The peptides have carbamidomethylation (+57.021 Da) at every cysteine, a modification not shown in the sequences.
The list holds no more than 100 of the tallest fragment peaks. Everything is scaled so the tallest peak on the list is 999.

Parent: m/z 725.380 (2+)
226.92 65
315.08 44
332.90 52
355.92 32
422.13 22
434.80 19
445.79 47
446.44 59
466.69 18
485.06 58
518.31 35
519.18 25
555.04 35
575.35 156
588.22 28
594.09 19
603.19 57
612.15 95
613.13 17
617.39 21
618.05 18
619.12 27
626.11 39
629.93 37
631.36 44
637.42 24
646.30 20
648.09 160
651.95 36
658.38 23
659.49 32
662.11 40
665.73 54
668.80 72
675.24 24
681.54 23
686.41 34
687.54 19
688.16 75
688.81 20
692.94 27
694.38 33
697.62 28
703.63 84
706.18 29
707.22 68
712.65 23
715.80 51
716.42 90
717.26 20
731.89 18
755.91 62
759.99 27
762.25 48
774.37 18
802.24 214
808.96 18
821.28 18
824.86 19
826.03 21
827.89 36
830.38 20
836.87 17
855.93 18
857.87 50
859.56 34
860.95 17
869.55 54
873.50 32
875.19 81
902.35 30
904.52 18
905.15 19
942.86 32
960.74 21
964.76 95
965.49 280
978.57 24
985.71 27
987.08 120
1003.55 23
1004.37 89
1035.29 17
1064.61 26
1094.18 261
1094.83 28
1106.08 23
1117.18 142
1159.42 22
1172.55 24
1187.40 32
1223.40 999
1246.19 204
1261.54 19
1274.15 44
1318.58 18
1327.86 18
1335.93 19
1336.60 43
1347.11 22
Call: ILEEYNIELEGK (confidence 99%)
Elemental formula: C65H104N14O23 | Theoretical neutral mass: 1448.7399 Da | Explained intensity: 57% | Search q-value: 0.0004 | From protein: Bifunctional protein FolD (folD, A0A2T5IKH1) | Location: 148-159 | Measured neutral mass: 1448.745 Da | Residues the ladder does not order: G11-K12
Annotated peaks: 1223.40 (y(10)+) | 965.49 (y(8)+) | 1094.18 (y(9)+) | 802.24 (y(7)+) | 1246.19 (b(10)+) | 648.09 (b(5)+) | 575.35 (y(5)+) | 1117.18 (b(9)+) | 987.08 (b(8)-NH3+) | 612.15 (y(10)++) | 716.42 (prec-H2O++) | 1004.37 (b(8)+) | 875.19 (b(7)+) | 688.16 (y(6)+) | 226.92 (b(2)+) | 485.06 (b(4)+) | 332.90 (y(3)+) | 762.25 (b(6)+) | 1336.60 (y(11)+) | 355.92 (b(3)+)

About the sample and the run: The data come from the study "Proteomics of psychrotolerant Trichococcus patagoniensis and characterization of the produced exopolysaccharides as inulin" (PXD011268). The biological source of the sample is Trichococcus patagoniensis. Digested with trypsin. Instrument = LTQ Orbitrap; fragmentation = CID. Expect fragment mass errors of up to 0.5 m/z.